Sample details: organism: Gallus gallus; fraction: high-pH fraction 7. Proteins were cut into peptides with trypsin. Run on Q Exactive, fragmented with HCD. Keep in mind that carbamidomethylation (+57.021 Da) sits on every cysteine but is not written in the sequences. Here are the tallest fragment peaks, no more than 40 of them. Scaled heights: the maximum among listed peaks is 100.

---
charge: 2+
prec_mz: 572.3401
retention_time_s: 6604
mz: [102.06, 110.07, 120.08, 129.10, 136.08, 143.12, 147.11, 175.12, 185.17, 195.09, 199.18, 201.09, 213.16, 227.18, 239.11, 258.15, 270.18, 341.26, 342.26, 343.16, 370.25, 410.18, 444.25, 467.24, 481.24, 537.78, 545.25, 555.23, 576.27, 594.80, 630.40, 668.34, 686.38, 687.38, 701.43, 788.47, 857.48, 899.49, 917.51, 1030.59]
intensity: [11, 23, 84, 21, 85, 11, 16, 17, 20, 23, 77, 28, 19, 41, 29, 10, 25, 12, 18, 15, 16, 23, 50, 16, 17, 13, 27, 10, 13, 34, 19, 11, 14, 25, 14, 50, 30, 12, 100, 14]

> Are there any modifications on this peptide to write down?
Nope.

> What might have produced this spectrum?
LLESAQTILR
Confidence: 99%

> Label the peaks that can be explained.
917.51 → y8
199.18 → a2
788.47 → y7
227.18 → b2
630.40 → y5
175.12 → y1
701.43 → y6
1030.59 → y9
899.49 → y8-H2O
102.06 → imm E